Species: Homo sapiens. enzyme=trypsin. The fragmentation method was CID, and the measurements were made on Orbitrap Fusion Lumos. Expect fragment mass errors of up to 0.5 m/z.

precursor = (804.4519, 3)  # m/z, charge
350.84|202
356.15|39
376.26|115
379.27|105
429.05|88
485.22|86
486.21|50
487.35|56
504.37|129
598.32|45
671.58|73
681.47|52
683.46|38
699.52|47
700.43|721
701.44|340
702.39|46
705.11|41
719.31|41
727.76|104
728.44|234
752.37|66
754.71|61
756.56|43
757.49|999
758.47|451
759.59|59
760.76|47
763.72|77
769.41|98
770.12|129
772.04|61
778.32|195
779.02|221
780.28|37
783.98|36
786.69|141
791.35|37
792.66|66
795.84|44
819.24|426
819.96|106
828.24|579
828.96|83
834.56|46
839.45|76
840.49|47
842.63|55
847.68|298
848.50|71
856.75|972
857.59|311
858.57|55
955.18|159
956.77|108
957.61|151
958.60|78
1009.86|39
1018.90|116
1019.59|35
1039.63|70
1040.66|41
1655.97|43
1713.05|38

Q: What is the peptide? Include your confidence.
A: EAGELK[+229.1629]PEEEITVGPVQK[+229.1629]
Posterior probability: 0.99

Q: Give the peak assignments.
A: 350.84 is y4++ | 376.26 is y1 | 379.27 is y5++ | 429.05 is y6++ or b6++ | 487.35 is y2-NH3 | 504.37 is y2 | 671.58 is b10++ | 683.46 is y4-NH3 | 700.43 is y4 | 701.44 is y4 isotope | 727.76 is b11++ | 757.49 is y5 | 758.47 is y5 isotope | 778.32 is b12++ or y12++ | 819.24 is b13-H2O++ | 828.24 is b13++ | 847.68 is b14-H2O++ | 856.75 is b14++ or y6 | 956.77 is y13++ | 957.61 is y7 | 958.60 is y7 isotope | 1018.90 is b17++

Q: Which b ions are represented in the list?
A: b10, b11, b13 and b17.

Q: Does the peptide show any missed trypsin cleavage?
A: No, none.

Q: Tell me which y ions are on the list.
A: y1, y2, y4, y5, y7 and y13.

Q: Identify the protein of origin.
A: Coatomer subunit beta (COPB1, P53618), residues 496 to 513.